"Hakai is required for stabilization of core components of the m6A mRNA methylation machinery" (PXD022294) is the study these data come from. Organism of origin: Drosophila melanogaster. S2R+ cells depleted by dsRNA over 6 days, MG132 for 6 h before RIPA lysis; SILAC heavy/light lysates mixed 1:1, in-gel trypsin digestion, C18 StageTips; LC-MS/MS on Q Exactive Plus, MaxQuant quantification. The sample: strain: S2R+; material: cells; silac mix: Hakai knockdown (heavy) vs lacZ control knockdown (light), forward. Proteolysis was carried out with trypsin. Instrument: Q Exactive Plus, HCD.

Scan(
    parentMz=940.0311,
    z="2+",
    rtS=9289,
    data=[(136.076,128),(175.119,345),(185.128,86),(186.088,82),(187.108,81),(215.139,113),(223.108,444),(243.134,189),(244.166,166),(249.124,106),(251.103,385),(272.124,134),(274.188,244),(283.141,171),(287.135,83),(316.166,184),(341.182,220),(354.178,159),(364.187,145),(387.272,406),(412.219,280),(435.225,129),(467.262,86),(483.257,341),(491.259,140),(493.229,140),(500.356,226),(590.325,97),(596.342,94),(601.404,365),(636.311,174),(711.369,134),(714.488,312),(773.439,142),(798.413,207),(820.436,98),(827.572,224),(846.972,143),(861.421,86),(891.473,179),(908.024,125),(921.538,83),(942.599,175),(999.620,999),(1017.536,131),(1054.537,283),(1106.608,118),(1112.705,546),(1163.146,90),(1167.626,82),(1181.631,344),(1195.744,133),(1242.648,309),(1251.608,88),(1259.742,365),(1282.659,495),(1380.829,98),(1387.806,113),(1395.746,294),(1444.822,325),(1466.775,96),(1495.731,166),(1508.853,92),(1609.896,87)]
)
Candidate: VSFTGQM[+15.9949]LGDILTLLVR - strong
PTMs: oxidation on M7
Calculated monoisotopic mass: 1878.0285 Da
Backbone bonds with an ion: 15 of 16
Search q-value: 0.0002
Protein's organism: Drosophila melanogaster
Observed mass: 1878.048 Da
Order not shown by the fragments: V1-S2
Annotated peaks:
y1	175.119
y2	274.188
y3	387.272
y4	500.356
y5	601.404
y6	714.488
y7	827.572
y8	942.599
y9	999.620
y10	1112.705
y11	1259.742
y12	1387.806
y13	1444.822
y14(2+)	773.439
y15(2+)	846.972
b2	187.108
b4	435.225
y11-CH4SO	1195.744
y13-CH4SO	1380.829
b3-H2O	316.166
parent-CH4SO(2+)	908.024
GQ internal	186.088
LT internal	215.139
FT internal	249.124
TGQ internal	287.135